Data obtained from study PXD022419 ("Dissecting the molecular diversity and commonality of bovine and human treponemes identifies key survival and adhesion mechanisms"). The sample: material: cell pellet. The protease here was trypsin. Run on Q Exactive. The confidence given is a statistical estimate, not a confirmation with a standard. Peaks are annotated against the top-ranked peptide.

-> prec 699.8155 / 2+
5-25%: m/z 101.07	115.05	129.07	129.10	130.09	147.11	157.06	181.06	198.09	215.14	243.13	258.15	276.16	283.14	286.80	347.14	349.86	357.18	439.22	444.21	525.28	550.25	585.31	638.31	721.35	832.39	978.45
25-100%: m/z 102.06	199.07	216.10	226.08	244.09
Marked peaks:
y1 +K 147.11
y2 +E 276.16
y3 +Y 439.22
y5 +AQ 638.31
b2 +NE 244.09
b3 +I 357.18
y1-H2O 129.10
y1-NH3 130.09
y2-H2O 258.15
y4-NH3 550.25
y6-CH4SO 721.35
y8-CH4SO 978.45
b2-H2O 226.08
a2 216.10
internal EI-CO 215.14
internal EI 243.13
internal QM(ox)A 347.14
imm. Q 101.07
imm. E 102.06
Putative peptide: NEIEQM(ox)AQYEK - 0.99
PTMs: oxidation on M6
Elemental formula: C58H91N15O23S
Monoisotopic mass: 1397.6133 Da
Precursor error: +2.3 ppm
Share of listed intensity explained: 78%
Protein: Lipoprotein (FUT82_13800, A0A0B7GT51)
Measured neutral mass: 1397.616 Da
Residues whose order the peaks leave open: N1-E2, E4-M6, A7-Q8